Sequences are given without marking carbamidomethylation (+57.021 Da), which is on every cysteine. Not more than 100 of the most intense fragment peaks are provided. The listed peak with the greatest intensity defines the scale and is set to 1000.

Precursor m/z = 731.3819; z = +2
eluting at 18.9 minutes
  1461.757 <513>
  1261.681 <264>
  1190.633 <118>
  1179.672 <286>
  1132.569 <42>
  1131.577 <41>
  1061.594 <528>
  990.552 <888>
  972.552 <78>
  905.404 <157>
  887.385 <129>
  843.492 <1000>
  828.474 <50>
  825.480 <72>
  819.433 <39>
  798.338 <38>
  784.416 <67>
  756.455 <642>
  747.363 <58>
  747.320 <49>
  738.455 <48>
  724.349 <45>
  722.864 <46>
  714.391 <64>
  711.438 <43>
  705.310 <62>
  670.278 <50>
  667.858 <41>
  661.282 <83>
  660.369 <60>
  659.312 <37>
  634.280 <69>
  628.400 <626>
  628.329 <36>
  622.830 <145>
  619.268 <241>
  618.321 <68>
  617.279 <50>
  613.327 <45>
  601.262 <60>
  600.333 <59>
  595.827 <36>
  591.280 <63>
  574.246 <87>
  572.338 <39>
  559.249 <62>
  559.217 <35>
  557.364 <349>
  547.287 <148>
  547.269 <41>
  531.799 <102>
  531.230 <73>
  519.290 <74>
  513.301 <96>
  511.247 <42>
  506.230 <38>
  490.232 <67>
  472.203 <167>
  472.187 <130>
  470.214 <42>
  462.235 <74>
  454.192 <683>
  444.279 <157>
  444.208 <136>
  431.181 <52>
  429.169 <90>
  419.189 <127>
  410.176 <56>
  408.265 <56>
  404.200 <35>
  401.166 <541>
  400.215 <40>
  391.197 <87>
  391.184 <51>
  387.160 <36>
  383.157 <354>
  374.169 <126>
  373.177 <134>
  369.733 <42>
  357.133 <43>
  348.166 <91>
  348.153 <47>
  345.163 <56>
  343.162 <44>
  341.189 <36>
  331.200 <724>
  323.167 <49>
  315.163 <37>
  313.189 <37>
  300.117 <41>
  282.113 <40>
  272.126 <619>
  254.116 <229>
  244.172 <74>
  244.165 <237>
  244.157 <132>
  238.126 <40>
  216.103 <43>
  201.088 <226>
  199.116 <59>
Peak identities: b2 (201.088); y2 (244.165); b3-H2O (254.116); b3 (272.126); y3-H2O (313.189); y3 (331.200); internal AAEA (343.162); internal EAF (348.153); y7-H2O 2+ (369.733); b4-H2O (383.157); internal SQAL (400.215); b4 (401.166); internal AEAF (419.189); a5 (444.208); y4 (444.279); b5-H2O (454.192); b5 (472.203); y5 (557.364); a6 (591.280); y11 2+ (595.827); b6-H2O (601.262); b6 (619.268); y12-NH3 2+ (622.830); y6 (628.400); precursor-NH3 2+ (722.864); y7-H2O (738.455); y7 (756.455); y8-H2O (825.480); y8 (843.492); b9-H2O (887.385); b9 (905.404); y9-H2O (972.552); y9 (990.552); y10 (1061.594); b11 (1131.577); y11 (1190.633); y12 (1261.681); precursor (1461.757)
Ranked matches:
- EAAEAFSQALLSPK, probability 0.99
Modifications: none | Molecular formula: C65H104N16O22 | Theoretical neutral mass: 1460.7511 Da | Intensity explained: 72% | Cleavages seen: 11 of 13 | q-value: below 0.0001 | Source protein: von Willebrand factor type A (Amuc_1777, B2UMN9) | Protein's organism: Akkermansia muciniphila | Measured neutral mass: 1460.749 Da | Order not shown by the fragments: E1-A2, P13-K14

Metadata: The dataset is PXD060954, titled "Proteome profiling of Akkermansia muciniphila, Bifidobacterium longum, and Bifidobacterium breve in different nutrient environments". The material is from Akkermansia muciniphila ATCC BAA-835. Cell pellets lysed in 8 M urea, reduced, FASP alkylation and trypsin digestion, C18 ZipTip desalting; nanoElute C18 (25 cm Aurora) separation on a timsTOF Pro in positive DDA-PASEF mode; spectral counting (NSAF) quantification. Sample details: strain: ATCC BAA-835; treatment: monoculture; medium: BHI base medium; material: cell pellet; time: 24 h. Proteins were subjected to digestion with trypsin. Instrument = timsTOF Pro.